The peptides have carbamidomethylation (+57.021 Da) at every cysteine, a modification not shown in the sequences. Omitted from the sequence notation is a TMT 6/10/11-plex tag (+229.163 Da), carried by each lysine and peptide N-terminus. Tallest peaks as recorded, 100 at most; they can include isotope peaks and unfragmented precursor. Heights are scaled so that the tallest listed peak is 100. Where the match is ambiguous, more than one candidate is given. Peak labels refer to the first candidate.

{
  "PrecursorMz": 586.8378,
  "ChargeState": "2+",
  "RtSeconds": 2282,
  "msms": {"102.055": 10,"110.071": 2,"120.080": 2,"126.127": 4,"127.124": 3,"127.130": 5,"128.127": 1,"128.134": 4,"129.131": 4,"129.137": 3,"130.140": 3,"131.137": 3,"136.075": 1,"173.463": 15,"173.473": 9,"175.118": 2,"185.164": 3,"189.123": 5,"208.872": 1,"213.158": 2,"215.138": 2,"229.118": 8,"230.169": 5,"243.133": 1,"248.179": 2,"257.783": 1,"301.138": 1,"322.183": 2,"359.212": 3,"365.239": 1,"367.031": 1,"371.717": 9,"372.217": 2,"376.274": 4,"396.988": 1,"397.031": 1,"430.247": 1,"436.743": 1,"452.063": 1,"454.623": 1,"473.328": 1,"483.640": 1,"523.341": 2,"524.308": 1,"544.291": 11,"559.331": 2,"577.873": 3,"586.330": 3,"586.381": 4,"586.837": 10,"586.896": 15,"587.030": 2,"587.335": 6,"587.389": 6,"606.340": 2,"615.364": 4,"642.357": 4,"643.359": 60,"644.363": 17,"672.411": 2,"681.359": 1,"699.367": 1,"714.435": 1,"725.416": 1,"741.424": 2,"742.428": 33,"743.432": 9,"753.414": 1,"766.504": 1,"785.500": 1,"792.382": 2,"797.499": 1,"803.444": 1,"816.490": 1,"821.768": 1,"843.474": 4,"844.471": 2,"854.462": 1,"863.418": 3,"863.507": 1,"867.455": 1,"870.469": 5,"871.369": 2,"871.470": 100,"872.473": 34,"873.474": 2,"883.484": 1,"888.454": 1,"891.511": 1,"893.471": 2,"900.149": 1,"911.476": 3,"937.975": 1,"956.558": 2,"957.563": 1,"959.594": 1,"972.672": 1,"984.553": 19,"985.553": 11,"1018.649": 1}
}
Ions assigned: y(2) +VA at 189.123 | b(1) +E at 359.212 | b(2) +A at 430.247 | b(4) +GG at 544.291 | b(5) +V at 643.359 | b(6) +V at 742.428 | b(7) +E at 871.470 | b(8) +L at 984.553 | y(8)-H2O at 725.416 | a(5) at 615.364 | a(6) at 714.435 | a(7) at 843.474 | a(8) at 956.558 | p²⁺ at 586.837 | LV-CO internal at 185.164 | LV internal at 213.158 | EL-CO internal at 215.138 | VE internal at 229.118 | EL internal at 243.133 | Imm-E at 102.055 | cleaved tag at 230.169 | reporter ion at 126.127 | reporter ion at 127.124 | reporter ion at 127.130 | reporter ion at 128.127 | reporter ion at 128.134 | reporter ion at 129.131 | reporter ion at 129.137 | reporter ion at 130.140 | reporter ion at 131.137 | p²⁺ isotope at 587.335 | b(5) isotope at 644.363 | b(6) isotope at 743.432 | a(7) isotope at 844.471 | b(7) isotope at 872.473 | b(7) 2nd isotope at 873.474 | a(8) isotope at 957.563 | b(8) isotope at 985.553
Proposed peptide: EAGGVVELVA - firm
Elemental formula: C49[13C]4H90N11[15N]O17 | Error: -3.5 ppm | Share of listed intensity explained: 72% | Protein: Large ribosomal subunit protein uL15 (CTHT_0067510, G0SGT6) | Species: Chaetomium thermophilum | Neutral mass: 1171.661 Da

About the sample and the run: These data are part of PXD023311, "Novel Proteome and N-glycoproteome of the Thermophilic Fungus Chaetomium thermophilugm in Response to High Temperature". Sample from Thermochaetoides thermophila. Conditions of this sample: strain: CGMCC 3.17990; material: mycelium; medium: CCM medium; time: 3 days growth; temperature: 30, 50 and 55 °C mixed in one TMT set; fraction: 5. Proteolytic enzyme: trypsin. Acquisition details: instrument Q Exactive Plus, fragmentation HCD.